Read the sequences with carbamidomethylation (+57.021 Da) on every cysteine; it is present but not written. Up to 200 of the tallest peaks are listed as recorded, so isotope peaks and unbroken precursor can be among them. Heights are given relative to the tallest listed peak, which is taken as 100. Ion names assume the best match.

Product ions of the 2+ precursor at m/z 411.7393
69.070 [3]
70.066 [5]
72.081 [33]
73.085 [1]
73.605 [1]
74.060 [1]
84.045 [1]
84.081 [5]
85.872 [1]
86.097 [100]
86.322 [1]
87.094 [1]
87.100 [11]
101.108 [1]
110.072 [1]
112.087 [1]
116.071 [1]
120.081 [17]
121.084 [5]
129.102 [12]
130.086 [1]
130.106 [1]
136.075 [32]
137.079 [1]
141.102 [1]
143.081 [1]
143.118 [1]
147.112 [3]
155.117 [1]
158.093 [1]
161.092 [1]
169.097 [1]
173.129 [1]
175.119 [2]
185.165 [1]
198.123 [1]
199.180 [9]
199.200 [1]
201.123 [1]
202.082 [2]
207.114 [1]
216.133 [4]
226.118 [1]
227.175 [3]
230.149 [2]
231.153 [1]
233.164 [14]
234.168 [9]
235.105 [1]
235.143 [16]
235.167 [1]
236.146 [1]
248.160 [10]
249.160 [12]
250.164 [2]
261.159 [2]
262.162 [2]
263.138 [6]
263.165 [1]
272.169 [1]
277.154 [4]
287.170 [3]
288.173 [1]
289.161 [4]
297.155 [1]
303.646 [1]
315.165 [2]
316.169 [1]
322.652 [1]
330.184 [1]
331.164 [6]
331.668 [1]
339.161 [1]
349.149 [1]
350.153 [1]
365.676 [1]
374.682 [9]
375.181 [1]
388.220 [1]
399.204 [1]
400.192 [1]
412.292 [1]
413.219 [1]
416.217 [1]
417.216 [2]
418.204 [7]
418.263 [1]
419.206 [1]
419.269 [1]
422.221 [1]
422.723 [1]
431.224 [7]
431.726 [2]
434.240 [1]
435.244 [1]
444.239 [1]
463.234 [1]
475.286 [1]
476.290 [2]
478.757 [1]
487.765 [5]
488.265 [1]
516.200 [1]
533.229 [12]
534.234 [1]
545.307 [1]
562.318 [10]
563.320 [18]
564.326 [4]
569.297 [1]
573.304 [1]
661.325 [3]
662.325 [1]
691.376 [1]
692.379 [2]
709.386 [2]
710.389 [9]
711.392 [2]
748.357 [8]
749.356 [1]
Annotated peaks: y1 +K = 147.112; y2 +T = 248.160; y4 +GI = 418.263; y5 +G = 475.286; y6 +S = 562.318; y7 +F = 709.386; b2 +IF = 261.159; y1-H2O = 129.102; y1-NH3 = 130.086; y2-H2O = 230.149; y4-NH3²⁺ = 201.123; y7-H2O = 691.376; b3-H2O = 330.184; a2 = 233.164; SGG internal = 202.082; SGGI internal = 315.165; FSGG internal = 349.149; Imm-T = 74.060; Imm-K-NH3 = 84.081; Imm-L/I = 86.097; Imm-K = 101.108; Imm-F = 120.081; Imm-L/I iso1 = 87.100; Imm-F iso1 = 121.084; y1-H2O iso1 = 130.106; y2-H2O iso1 = 231.153
ID: IFSGGITK
How sure: 0.99
Other candidates: none found
PTMs: none; Precursor mass error: -0.8 ppm; Intensity explained: 42%; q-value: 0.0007; From protein: Phosphate-binding protein (RAM_46195, A0A9R0P7J7); Protein positions: 161-168; Measured neutral mass: 821.464 Da; Stretches of unproven order: G5-I6

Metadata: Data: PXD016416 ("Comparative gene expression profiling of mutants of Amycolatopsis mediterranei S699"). Organism(s): Amycolatopsis mediterranei S699. Conditions of this sample: material: cells. The peptides come from proteins digested with trypsin. MS/MS acquired on Q Exactive.